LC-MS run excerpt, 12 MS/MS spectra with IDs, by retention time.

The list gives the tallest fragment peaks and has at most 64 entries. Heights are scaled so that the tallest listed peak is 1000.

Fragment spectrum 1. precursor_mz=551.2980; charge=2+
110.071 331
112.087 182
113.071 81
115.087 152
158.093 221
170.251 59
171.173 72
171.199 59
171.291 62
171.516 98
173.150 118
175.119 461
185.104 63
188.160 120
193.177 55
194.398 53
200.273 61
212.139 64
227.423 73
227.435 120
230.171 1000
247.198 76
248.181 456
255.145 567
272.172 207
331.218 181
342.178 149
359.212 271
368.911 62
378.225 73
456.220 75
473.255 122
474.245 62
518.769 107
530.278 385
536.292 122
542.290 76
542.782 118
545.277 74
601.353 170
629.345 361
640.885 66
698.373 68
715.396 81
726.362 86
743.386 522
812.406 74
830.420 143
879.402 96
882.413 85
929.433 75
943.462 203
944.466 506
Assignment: (tmt)-ENGVNSPR
How sure: 99%
Elemental formula: C42[13C]4H77N14[15N]O16
Calculated mass: 1100.5777 Da
Bonds covered: 7 of 7
Neutral mass: 1100.581 Da
Peak annotations: 112.09 (immonium R-NH3), 158.09 (y1-NH3), 175.12 (y1), 230.17 (cleaved tag), 255.15 (y2-NH3), 272.17 (y2), 331.22 (a1), 342.18 (y3-NH3), 359.21 (b1), 456.22 (y4-NH3), 473.26 (b2), 530.28 (b3), 542.29 (precursor-H2O^2+), 542.78 (precursor-NH3^2+), 601.35 (a4), 629.35 (b4), 715.40 (a5), 726.36 (b5-NH3), 743.39 (b5), 812.41 (b6-H2O), 830.42 (b6)

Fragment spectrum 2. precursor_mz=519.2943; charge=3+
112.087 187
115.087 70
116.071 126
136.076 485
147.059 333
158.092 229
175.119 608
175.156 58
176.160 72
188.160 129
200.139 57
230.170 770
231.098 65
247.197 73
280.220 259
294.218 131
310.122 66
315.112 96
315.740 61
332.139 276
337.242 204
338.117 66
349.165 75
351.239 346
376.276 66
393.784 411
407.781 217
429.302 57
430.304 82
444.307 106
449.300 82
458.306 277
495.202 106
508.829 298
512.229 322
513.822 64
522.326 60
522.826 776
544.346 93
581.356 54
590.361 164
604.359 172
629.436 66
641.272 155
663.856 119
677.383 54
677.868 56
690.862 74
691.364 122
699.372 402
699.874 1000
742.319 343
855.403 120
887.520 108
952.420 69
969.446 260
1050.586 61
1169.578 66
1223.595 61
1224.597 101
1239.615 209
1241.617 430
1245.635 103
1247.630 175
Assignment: [+229.1629]-K[+229.1629]NITEYC[+71.0371]R
How sure: 90%
Neutral mass: 1554.861 Da
Peak annotations: 112.09 (immonium R-NH3), 136.08 (immonium Y), 158.09 (y1-NH3), 175.12 (y1), 230.17 (cleaved tag), 231.10 (TE internal), 294.22 (b1^2+), 310.12 (YC[+71.0371]-CO internal), 332.14 (y2-NH3), 338.12 (YC[+71.0371] internal), 349.17 (y2), 351.24 (b2^2+), 407.78 (b3^2+), 449.30 (b4-H2O^2+), 458.31 (b4^2+), 495.20 (y3-NH3), 512.23 (y3), 513.82 (b5-H2O^2+), 522.83 (b5^2+), 604.36 (b6^2+), 641.27 (y4), 742.32 (y5), 855.40 (y6), 952.42 (y7-NH3), 969.45 (y7)

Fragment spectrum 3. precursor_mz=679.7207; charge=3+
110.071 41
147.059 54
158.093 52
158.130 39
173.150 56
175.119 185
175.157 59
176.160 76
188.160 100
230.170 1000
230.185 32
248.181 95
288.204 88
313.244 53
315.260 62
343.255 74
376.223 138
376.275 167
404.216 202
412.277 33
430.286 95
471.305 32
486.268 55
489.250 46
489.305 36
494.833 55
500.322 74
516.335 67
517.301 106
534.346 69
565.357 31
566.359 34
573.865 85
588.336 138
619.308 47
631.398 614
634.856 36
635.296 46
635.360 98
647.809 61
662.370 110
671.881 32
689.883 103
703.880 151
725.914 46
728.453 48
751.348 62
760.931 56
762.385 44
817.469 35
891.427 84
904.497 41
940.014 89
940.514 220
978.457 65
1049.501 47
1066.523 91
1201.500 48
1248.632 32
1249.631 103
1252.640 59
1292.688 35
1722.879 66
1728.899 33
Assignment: [+229.1629]-C[+71.0371]LAC[+71.0371]ESAK[+229.1629]PGTK[+229.1629]
How sure: 90%
Neutral mass: 2036.140 Da
Peak annotations: 230.17 (cleaved tag), 376.22 (a1), 376.28 (y1), 404.22 (b1), 489.31 (a2), 494.83 (y5^2+), 516.34 (y3-H2O), 517.30 (b2), 534.35 (y3), 565.36 (y7-NH3^2+), 573.87 (y7^2+), 588.34 (b3), 631.40 (y4), 703.88 (b8^2+), 760.93 (y10^2+), 762.39 (b4), 817.47 (y11^2+), 891.43 (b5), 978.46 (b6), 1049.50 (b7)

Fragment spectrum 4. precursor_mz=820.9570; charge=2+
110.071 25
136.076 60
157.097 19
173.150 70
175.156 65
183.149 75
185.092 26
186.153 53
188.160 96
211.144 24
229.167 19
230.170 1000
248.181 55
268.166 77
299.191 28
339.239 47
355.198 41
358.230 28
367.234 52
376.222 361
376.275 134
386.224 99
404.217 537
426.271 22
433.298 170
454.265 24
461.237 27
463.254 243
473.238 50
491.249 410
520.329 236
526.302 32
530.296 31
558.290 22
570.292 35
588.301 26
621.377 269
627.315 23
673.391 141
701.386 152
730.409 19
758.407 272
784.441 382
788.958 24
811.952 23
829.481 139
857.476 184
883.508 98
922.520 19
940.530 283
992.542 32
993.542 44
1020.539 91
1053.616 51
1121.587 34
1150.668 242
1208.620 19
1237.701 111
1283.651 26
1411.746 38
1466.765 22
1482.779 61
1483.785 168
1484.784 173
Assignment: [+229.1629]-C[+71.0371]SPIGVYTSGK[+229.1629]
How sure: 90%
Neutral mass: 1639.899 Da
Peak annotations: 136.08 (immonium Y), 157.10 (GV internal), 183.15 (PI-CO internal), 185.09 (SP internal), 211.14 (PI internal), 230.17 (cleaved tag), 268.17 (PIG internal), 355.20 (SPIG internal), 367.23 (PIGV internal), 376.22 (a1), 376.28 (y1), 404.22 (b1), 433.30 (y2), 463.25 (a2), 473.24 (b2-H2O), 491.25 (b2), 520.33 (y3), 530.30 (PIGVY internal), 570.29 (b3-H2O), 588.30 (b3), 621.38 (y4), 673.39 (a4), 701.39 (b4), 730.41 (a5), 758.41 (b5), 784.44 (y5), 811.95 (precursor-H2O^2+), 829.48 (a6), 857.48 (b6), 883.51 (y6), 922.52 (y7-H2O), 940.53 (y7), 992.54 (a7), 1020.54 (b7), 1053.62 (y8), 1121.59 (b8), 1150.67 (y9), 1208.62 (b9), 1237.70 (y10)

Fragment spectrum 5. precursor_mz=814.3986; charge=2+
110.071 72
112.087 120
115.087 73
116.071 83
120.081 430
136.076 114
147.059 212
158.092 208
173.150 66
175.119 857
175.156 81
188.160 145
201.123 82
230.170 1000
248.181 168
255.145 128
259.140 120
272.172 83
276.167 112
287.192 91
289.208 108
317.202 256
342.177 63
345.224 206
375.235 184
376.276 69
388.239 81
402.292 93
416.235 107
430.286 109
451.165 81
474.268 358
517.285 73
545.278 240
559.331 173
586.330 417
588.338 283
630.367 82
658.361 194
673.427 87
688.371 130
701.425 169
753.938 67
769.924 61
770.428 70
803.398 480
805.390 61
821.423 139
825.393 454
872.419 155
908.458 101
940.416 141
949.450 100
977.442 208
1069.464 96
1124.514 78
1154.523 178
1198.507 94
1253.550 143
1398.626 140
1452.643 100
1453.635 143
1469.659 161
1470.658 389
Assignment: [+229.1629]-SLEEDC[+71.0371]FEVTR
How sure: 90%
Neutral mass: 1626.783 Da
Peak annotations: 112.09 (immonium R-NH3), 120.08 (immonium F), 158.09 (y1-NH3), 175.12 (y1), 230.17 (cleaved tag), 259.14 (y2-NH3), 276.17 (y2), 289.21 (a1), 317.20 (b1), 375.24 (y3), 402.29 (a2), 430.29 (b2), 451.17 (C[+71.0371]FE internal), 559.33 (b3), 688.37 (b4), 803.40 (b5), 805.39 (precursor-H2O^2+), 825.39 (y6), 940.42 (y7), 949.45 (a6), 977.44 (b6), 1069.46 (y8), 1124.51 (b7), 1198.51 (y9), 1253.55 (b8)

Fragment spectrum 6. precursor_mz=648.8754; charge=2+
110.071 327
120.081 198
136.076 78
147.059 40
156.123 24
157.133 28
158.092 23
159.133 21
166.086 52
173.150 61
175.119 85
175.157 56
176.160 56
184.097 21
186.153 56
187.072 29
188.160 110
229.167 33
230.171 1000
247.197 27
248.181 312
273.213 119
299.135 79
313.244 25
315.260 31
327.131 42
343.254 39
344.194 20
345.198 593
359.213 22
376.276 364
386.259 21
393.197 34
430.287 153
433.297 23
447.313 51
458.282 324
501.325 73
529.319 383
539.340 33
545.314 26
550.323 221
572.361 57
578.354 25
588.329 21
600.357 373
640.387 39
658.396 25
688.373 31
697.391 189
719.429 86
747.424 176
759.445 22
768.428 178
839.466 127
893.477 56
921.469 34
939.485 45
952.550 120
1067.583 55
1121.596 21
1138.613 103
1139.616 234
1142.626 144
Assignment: [+229.1629]-DLAAFC[+71.0371]K[+229.1629]
How sure: 90%
Neutral mass: 1295.736 Da
Peak annotations: 120.08 (immonium F), 230.17 (cleaved tag), 345.20 (b1), 376.28 (y1), 430.29 (a2), 458.28 (b2), 501.33 (a3), 529.32 (b3), 550.32 (y2), 572.36 (a4), 600.36 (b4), 697.39 (y3), 719.43 (a5), 747.42 (b5), 768.43 (y4), 839.47 (y5), 893.48 (a6), 921.47 (b6), 952.55 (y6)
Likely co-fragmented peptide: (tmt)-LDSLTYK(tmt) (2+), giving 539.34 (y2), 545.31 (b3), 640.39 (y3), 658.40 (b4), 759.45 (b5)

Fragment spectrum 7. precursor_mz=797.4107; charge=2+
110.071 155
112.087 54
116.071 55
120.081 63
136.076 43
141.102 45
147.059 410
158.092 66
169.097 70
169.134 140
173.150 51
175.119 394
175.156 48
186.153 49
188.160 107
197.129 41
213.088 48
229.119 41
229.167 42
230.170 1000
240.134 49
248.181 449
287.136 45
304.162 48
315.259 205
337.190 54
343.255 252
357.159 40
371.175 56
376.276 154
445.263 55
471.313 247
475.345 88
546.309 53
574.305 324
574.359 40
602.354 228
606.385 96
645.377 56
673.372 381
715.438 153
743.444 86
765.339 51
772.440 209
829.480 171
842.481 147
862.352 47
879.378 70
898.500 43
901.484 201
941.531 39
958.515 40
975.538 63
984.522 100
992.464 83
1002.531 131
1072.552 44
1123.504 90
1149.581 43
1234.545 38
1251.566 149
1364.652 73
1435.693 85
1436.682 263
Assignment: [+229.1629]-LQMLNC[+71.0371]C[+71.0371]IER
How sure: 90%
Neutral mass: 1592.807 Da
Peak annotations: 112.09 (immonium R-NH3), 158.09 (y1-NH3), 175.12 (y1), 230.17 (cleaved tag), 287.14 (y2-NH3), 304.16 (y2), 315.26 (a1), 343.26 (b1), 471.31 (b2), 574.36 (a3), 602.35 (b3), 715.44 (b4), 765.34 (y5), 829.48 (b5), 862.35 (y6-NH3), 879.38 (y6), 992.46 (y7), 1123.50 (y8), 1234.55 (y9-NH3), 1251.57 (y9)

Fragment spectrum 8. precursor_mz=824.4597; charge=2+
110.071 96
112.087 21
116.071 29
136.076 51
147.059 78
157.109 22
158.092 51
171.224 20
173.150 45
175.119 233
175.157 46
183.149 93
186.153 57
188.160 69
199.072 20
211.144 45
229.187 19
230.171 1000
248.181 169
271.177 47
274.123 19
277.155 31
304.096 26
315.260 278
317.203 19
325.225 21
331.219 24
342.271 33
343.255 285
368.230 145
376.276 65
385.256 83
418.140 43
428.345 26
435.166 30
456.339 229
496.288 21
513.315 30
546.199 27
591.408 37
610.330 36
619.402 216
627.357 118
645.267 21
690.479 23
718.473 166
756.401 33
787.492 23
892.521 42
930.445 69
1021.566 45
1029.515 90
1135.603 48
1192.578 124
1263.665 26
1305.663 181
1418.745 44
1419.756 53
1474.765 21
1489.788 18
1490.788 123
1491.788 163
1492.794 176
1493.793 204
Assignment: [+229.1629]-ILYVC[+71.0371]ENQPLR
How sure: 90%
Neutral mass: 1646.905 Da
Peak annotations: 112.09 (immonium R-NH3), 136.08 (immonium Y), 157.11 (y1-H2O), 158.09 (y1-NH3), 175.12 (y1), 183.15 (PL-CO internal), 211.14 (PL internal), 230.17 (cleaved tag), 271.18 (y2-NH3), 274.12 (VC[+71.0371] internal), 277.16 (LY internal), 304.10 (C[+71.0371]E internal), 315.26 (a1), 343.26 (b1), 368.23 (y3-NH3), 385.26 (y3), 418.14 (C[+71.0371]EN internal), 428.35 (a2), 456.34 (b2), 496.29 (y4-NH3), 513.32 (y4), 546.20 (C[+71.0371]ENQ internal), 591.41 (a3), 610.33 (y5-NH3), 619.40 (b3), 627.36 (y5), 690.48 (a4), 718.47 (b4), 756.40 (y6), 892.52 (b5), 930.45 (y7), 1021.57 (b6), 1029.52 (y8), 1135.60 (b7), 1192.58 (y9), 1263.67 (b8), 1305.66 (y10)

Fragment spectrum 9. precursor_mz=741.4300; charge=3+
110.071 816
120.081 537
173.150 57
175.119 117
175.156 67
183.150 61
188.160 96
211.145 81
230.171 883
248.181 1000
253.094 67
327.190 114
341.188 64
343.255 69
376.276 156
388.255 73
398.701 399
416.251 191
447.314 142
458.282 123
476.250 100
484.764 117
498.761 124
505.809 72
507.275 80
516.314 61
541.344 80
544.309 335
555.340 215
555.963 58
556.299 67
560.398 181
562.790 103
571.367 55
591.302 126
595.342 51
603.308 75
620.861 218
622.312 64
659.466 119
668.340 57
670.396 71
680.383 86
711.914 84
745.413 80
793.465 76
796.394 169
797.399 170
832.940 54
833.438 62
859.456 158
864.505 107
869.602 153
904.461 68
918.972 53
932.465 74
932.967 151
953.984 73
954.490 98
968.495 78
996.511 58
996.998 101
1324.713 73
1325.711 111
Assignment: [+229.1629]-IDIC[+71.0371]NHQGATPLVLAK[+229.1629]
How sure: 90%
Neutral mass: 2221.268 Da
Peak annotations: 110.07 (immonium H), 230.17 (cleaved tag), 343.26 (b1), 376.28 (y1), 447.31 (y2), 458.28 (b2), 498.76 (b6^2+), 541.34 (y9-NH3^2+), 560.40 (y3), 562.79 (b7^2+), 571.37 (b3), 591.30 (b8^2+), 659.47 (y4), 668.34 (b10-H2O^2+), 745.41 (b4), 859.46 (b5), 869.60 (y6), 996.51 (b6)

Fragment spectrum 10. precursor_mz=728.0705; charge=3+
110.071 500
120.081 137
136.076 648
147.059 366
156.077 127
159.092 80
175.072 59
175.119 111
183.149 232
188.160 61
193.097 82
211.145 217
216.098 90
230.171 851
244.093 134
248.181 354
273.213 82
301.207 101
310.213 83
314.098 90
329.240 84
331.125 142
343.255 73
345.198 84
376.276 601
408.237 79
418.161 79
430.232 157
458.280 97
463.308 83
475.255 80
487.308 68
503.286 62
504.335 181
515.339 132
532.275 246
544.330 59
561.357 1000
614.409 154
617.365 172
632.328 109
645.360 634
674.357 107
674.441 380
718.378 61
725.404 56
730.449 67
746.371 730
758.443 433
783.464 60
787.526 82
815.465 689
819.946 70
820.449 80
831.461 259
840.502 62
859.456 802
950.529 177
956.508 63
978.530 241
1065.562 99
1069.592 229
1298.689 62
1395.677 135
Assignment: [+229.1629]-AC[+71.0371]GLLGYSSQDLIGQK[+229.1629]
How sure: 90%
Neutral mass: 2181.190 Da
Peak annotations: 136.08 (immonium Y), 175.07 (SS internal), 216.10 (SQ internal), 230.17 (cleaved tag), 244.09 (QD internal), 273.21 (a1), 301.21 (b1), 331.13 (SQD internal), 376.28 (y1), 418.16 (SSQD internal), 475.26 (b2), 487.31 (y2-NH3), 504.34 (y2), 532.28 (b3), 544.33 (y3-NH3), 561.36 (y3), 617.37 (a4), 645.36 (b4), 674.44 (y4), 730.45 (a5), 758.44 (b5), 787.53 (y5), 815.47 (b6), 950.53 (a7), 978.53 (b7), 1065.56 (b8), 1395.68 (b11)

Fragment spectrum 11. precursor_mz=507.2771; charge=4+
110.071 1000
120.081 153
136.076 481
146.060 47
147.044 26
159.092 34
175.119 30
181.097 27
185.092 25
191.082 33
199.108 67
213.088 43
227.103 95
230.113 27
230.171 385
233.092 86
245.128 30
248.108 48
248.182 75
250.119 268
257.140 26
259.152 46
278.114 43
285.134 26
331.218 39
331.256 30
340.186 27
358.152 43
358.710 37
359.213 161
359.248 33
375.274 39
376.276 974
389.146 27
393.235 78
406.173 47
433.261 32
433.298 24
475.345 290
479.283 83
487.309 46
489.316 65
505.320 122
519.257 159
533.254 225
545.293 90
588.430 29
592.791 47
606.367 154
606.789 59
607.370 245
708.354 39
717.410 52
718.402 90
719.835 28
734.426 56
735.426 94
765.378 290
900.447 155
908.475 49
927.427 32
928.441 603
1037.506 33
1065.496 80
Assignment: (tmt)-EWYGYHFPELVK(tmt)
How sure: 99%
Elemental formula: C94[13C]8H142N18[15N]2O23
Calculated mass: 2025.0766 Da
Bonds covered: 10 of 11
Neutral mass: 2025.079 Da
Peak annotations: 110.07 (immonium H), 120.08 (immonium F), 136.08 (immonium Y), 159.09 (immonium W), 199.11 (PE-CO internal), 227.10 (PE internal), 230.17 (cleaved tag), 245.13 (FP internal), 257.14 (HF-CO internal), 285.13 (HF internal), 331.22 (a1), 340.19 (PEL internal), 358.15 (GYH internal), 359.21 (b1), 359.25 (y1-NH3), 376.28 (y1), 475.35 (y2), 533.25 (b6^2+), 545.29 (b2), 588.43 (y3), 606.79 (b7^2+), 708.35 (b3), 719.84 (b9^2+), 765.38 (b4), 900.45 (a5), 928.44 (b5), 1037.51 (a6), 1065.50 (b6)

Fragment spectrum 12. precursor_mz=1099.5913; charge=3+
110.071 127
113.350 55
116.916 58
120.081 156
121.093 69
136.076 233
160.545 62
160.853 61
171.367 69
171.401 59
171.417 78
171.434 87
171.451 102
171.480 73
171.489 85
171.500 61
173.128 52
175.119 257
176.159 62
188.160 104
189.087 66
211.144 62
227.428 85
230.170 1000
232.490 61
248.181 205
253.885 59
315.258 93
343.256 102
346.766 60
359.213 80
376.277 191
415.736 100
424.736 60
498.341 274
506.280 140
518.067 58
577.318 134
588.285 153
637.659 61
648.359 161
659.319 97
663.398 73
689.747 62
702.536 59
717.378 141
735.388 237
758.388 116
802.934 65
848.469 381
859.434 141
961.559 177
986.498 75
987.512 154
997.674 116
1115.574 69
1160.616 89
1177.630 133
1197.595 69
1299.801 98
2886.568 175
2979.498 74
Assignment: [+229.1629]-FEAASLLSELYC[+71.0371]QENSVDAAK[+229.1629]PLLR
How sure: 90%
Neutral mass: 3295.752 Da
Peak annotations: 120.08 (immonium F), 136.08 (immonium Y), 175.12 (y1), 230.17 (cleaved tag), 498.34 (y4), 506.28 (b2), 577.32 (b3), 648.36 (b4), 717.38 (b5-H2O), 735.39 (b5), 848.47 (b6), 961.56 (b7), 997.67 (y7), 1177.63 (b9)

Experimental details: The sample was taken from Homo sapiens. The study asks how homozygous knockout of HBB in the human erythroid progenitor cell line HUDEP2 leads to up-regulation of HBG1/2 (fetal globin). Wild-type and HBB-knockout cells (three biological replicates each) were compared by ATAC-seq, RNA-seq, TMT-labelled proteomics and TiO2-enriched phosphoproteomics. Conditions of this sample: strain: HUDEP2; material: cells; mixed conditions: wild type and HBB knockout. The digesting enzyme was trypsin. How were the spectra acquired? On LTQ Orbitrap, using HCD.